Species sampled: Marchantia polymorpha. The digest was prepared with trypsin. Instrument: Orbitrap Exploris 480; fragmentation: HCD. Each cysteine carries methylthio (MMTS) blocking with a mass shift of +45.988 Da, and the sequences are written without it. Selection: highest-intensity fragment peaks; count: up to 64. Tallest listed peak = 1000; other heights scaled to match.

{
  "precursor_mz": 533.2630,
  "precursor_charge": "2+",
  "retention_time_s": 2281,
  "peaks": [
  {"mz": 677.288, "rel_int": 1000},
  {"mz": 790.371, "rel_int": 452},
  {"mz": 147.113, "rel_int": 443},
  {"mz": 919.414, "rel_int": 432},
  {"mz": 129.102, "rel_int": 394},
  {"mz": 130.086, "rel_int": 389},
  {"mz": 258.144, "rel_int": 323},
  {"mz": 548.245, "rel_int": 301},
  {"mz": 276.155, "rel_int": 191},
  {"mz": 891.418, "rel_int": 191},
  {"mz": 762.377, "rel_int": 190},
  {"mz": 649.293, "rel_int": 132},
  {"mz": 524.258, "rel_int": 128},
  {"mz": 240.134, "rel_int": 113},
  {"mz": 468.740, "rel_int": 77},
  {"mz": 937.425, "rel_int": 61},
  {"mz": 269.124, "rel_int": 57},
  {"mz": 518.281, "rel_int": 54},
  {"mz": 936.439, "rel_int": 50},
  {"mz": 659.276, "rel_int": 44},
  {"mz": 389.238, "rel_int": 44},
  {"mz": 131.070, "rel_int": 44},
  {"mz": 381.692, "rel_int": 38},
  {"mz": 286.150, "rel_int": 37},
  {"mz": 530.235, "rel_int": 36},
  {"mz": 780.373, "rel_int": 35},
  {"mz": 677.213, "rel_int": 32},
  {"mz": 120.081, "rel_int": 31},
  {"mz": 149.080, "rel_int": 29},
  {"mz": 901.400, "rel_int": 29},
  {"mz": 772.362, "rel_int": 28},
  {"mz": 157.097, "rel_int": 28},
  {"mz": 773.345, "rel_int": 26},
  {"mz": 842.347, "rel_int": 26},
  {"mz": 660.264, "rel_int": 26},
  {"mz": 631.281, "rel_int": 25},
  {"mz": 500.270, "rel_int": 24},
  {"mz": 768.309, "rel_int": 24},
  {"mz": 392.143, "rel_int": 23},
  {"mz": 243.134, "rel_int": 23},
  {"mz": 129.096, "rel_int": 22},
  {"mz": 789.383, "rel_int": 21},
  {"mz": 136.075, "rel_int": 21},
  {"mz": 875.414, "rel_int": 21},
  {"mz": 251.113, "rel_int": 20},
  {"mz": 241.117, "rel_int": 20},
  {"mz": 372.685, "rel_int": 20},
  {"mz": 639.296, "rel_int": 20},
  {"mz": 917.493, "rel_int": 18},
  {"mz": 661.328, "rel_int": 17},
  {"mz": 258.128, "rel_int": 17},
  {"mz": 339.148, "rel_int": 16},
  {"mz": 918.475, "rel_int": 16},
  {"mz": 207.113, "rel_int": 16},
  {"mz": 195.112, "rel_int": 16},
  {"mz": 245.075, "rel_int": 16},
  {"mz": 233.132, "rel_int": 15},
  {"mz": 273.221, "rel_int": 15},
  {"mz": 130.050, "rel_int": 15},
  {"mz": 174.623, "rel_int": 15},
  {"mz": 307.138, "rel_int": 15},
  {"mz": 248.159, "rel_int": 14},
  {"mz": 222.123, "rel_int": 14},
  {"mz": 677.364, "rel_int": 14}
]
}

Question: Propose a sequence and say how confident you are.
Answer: ERFDEIEK
Confidence in the match: confident

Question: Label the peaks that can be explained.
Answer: 677.288 [b5], 790.371 [b6], 147.113 [y1], 919.414 [b7], 129.102 [y1-H2O], 130.086 [y1-NH3], 258.144 [y2-H2O], 548.245 [b4], 276.155 [y2], 891.418 [a7], 762.377 [a6], 649.293 [a5], 524.258 [prec-H2O(2+)], 468.740 [y7(2+)], 269.124 [b2-NH3], 518.281 [y4], 659.276 [b5-H2O], 389.238 [y3], 286.150 [b2], 530.235 [b4-H2O], 780.373 [y6], 120.081 [immonium F], 901.400 [b7-H2O], 772.362 [b6-H2O], 773.345 [b6-NH3], 660.264 [b5-NH3], 500.270 [y4-H2O], 392.143 [internal FDE], 243.134 [internal EI], 339.148 [b5(2+)], 245.075 [internal DE]

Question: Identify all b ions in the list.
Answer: b2, b4, b5, b6 and b7.